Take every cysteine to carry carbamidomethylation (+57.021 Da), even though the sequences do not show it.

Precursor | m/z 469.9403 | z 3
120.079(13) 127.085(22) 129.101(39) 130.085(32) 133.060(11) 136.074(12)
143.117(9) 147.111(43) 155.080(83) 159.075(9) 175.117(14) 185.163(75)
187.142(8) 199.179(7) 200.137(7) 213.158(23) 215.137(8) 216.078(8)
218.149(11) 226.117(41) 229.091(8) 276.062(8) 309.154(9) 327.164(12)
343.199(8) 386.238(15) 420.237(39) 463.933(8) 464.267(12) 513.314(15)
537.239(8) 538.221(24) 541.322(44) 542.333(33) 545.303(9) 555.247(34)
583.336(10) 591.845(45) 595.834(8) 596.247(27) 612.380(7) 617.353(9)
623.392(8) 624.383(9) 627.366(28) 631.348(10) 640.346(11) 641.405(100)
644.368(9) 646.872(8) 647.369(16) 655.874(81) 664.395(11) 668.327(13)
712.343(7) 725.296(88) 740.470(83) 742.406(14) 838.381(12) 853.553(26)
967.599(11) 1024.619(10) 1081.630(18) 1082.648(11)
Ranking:
1) PGATGGNLVVRPAAK (confident, 99%)
Modified residues: none
Molecular formula: C61H106N20O18
Mass error: -0.2 ppm
Neutral mass: 1406.799 Da
Termini: one end was not made by the enzyme
Fragment annotation:
127.085	a2
129.101	y1-18
130.085	y1-17
147.111	y1
155.080	b2
159.075	internal-TG
185.163	internal-LV-28
200.137	y2-18
213.158	internal-LV
218.149	y2
226.117	b3
229.091	internal-GGN
309.154	b4-18
327.164	b4
386.238	y4
463.933	precursor-18(3+)
464.267	precursor-17(3+)
537.239	b7-18
538.221	b7-17
541.322	y11(2+)
542.333	y5
555.247	b7
583.336	y12-17(2+)
591.845	y12(2+)
595.834	b13(2+)
624.383	y6-17
627.366	y13(2+)
631.348	b14(2+)
641.405	y6
646.872	y14-18(2+)
647.369	y14-17(2+)
655.874	y14(2+)
668.327	b8
740.470	y7
853.553	y8
967.599	y9
1024.619	y10
1081.630	y11

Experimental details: The protease here was trypsin. Spectra from Orbitrap Exploris 480, fragmentation method HCD.